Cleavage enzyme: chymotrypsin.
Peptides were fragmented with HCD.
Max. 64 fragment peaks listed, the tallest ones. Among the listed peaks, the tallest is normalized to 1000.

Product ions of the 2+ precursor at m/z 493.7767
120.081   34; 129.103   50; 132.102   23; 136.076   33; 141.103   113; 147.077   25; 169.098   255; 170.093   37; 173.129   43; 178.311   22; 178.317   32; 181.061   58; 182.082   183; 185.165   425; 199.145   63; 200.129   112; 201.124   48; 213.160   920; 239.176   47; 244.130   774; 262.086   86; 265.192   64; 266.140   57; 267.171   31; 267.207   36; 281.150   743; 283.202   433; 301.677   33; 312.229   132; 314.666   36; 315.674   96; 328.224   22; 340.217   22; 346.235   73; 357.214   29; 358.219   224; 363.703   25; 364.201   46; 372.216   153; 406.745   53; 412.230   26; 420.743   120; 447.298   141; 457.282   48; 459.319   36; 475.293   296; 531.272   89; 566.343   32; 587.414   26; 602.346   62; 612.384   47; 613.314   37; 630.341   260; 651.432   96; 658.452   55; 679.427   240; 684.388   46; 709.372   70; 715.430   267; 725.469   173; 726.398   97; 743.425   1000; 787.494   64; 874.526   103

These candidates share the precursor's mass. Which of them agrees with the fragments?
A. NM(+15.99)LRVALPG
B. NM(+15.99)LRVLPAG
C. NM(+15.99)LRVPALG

B = NM(+15.99)LRVLPAG.

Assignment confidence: confident
Ion assignments: 743.425 (b6+), 244.130 (y3+), 715.430 (a6+), 630.341 (b5+), 679.427 (b6-CH4SO+), 725.469 (y7+), 372.216 (b6++), 420.743 (b7++), 726.398 (b6-NH3+), 315.674 (b5++), 531.272 (b4+), 262.086 (b2+), 602.346 (a5+), 266.140 (b4++), 612.384 (y6+), 613.314 (b5-NH3+), 566.343 (b5-CH4SO+), 357.214 (y4+), 412.230 (b7-NH3++), 147.077 (y2+), 363.703 (b6-NH3++)